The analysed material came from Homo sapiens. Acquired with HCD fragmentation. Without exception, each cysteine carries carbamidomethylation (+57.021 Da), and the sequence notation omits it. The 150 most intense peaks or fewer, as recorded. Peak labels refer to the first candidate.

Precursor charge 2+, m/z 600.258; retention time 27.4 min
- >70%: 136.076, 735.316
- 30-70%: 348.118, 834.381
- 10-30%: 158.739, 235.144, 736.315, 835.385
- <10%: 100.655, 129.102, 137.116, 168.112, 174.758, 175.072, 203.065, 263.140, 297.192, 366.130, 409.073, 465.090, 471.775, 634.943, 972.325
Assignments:
  136.076 imm Y
Rank 1: (ac)-YCVYYAYR
Match confidence: about even, 60%
Next best: something else (about even, 40%)
Observed mass: 1198.501 Da